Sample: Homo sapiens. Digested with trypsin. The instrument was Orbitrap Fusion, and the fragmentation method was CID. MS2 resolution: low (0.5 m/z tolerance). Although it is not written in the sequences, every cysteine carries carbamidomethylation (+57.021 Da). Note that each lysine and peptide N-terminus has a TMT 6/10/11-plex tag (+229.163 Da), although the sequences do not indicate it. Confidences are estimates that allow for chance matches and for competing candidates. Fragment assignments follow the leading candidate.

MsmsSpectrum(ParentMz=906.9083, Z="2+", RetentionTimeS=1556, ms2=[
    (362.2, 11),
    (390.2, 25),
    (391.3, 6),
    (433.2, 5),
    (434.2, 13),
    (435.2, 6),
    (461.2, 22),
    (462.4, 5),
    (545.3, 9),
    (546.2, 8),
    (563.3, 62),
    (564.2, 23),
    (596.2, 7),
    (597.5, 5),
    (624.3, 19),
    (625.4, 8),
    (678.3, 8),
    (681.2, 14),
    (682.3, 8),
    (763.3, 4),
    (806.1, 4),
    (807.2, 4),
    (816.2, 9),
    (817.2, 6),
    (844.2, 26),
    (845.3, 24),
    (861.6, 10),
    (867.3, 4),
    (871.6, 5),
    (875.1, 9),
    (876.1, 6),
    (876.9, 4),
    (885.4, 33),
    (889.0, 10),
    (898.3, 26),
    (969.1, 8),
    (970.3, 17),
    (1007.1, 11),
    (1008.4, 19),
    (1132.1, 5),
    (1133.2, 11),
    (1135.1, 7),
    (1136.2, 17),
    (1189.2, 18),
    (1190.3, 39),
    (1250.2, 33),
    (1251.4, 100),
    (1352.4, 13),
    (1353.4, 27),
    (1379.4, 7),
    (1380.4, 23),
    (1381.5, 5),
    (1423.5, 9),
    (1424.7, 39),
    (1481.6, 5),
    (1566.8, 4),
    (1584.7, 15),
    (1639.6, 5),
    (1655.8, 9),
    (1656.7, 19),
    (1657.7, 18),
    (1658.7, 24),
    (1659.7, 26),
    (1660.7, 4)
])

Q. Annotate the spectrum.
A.
y4: 434.2
y5 +E: 563.3
y6 +D: 678.3
y7 +Q: 806.1
y10 +GYY: 1189.2
y11 +Y: 1352.4
y12 +A: 1423.5
b1 +C: 390.2
b2 +A: 461.2
b3 +Y: 624.3
b4 +G: 681.2
b5 +Y: 844.2
b8 +YQD: 1250.2
b9 +E: 1379.4
y5-H2O: 545.3
a1: 362.2
a2: 433.2
a3: 596.2
a5: 816.2
b1 iso1: 391.3
b2 iso1: 462.4
y5 iso1: 564.2
b3 iso1: 625.4

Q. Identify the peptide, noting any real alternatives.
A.
1) CAYGYYQDETTGR - 99%